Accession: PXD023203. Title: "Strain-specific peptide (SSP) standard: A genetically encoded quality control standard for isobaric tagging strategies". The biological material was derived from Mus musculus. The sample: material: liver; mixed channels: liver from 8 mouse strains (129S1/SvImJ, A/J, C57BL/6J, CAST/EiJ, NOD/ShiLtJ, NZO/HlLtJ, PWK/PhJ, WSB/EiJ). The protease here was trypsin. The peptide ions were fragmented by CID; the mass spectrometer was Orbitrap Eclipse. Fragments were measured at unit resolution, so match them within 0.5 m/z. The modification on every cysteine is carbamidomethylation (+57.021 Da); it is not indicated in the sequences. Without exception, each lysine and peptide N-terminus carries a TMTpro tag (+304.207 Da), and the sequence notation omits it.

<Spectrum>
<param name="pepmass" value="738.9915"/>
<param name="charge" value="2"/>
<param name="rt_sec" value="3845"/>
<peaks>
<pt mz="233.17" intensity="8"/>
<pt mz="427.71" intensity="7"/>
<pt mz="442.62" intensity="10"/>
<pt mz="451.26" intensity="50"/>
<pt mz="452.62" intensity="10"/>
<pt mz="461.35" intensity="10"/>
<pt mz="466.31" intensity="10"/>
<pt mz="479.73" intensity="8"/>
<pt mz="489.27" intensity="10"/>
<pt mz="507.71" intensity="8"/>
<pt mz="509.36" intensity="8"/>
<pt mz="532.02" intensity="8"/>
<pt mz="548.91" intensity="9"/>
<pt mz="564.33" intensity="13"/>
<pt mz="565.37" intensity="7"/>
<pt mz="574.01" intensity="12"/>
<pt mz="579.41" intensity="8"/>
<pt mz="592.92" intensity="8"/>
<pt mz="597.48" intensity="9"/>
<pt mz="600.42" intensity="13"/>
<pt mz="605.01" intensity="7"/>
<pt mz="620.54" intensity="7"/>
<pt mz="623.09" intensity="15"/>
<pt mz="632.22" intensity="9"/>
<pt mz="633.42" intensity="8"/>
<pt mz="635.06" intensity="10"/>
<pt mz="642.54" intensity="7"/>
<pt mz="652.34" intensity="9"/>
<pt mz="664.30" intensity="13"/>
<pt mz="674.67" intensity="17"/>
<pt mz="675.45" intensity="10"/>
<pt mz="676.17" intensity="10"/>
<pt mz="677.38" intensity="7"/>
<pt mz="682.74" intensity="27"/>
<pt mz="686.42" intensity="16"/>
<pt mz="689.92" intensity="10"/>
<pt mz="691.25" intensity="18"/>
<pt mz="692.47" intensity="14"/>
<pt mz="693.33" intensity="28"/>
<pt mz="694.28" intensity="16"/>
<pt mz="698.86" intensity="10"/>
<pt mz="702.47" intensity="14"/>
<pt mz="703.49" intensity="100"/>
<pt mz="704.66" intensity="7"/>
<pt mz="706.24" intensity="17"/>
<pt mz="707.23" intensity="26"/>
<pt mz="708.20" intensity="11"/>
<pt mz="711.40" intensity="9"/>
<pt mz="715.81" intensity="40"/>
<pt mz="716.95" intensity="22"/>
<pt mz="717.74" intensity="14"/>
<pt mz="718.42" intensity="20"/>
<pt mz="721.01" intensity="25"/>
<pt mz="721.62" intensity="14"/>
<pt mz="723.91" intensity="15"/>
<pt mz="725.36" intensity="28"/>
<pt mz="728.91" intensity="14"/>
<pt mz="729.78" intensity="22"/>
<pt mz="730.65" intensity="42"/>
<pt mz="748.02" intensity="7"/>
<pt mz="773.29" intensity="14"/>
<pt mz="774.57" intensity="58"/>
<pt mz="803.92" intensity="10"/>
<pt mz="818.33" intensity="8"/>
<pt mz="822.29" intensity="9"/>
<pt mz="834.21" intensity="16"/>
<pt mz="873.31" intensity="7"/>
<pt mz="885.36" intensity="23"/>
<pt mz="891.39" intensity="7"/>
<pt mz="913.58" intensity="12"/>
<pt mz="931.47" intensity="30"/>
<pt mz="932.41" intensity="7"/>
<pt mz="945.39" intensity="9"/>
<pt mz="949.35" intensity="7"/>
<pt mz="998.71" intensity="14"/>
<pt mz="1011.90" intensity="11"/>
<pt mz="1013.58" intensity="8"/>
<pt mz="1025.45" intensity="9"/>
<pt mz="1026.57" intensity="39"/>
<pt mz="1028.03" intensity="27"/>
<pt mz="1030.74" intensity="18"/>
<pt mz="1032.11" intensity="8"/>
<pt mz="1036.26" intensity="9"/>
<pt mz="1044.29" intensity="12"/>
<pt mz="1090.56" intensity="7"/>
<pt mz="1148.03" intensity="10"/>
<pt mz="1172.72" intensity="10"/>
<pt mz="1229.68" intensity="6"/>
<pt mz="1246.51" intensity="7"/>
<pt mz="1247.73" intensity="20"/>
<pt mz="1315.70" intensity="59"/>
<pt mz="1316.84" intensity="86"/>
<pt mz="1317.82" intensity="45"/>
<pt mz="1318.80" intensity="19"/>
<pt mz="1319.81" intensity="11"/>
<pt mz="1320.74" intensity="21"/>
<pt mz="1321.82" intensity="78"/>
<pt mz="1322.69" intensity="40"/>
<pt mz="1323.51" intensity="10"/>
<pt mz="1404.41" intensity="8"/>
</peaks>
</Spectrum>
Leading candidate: RLEPIIK (confidence 95%)
Modifications: only the fixed ones
Chemical formula: C56[13C]14H123N13[15N]4O16
Calculated monoisotopic mass: 1475.9685 Da
Bond coverage: 4 of 6
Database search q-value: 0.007
From protein: Aldehyde oxidase 3 (Aox3, G3X982)
Location: 1105-1111
Organism: Mus musculus
Measured neutral mass: 1475.968 Da
Peak annotations: 451.26: y1, 564.33: y2, 774.57: y4, 461.35: b1, 703.49: b3, 913.58: b5, 1026.57: b6, 686.42: b3-NH3, 704.66: b3 isotope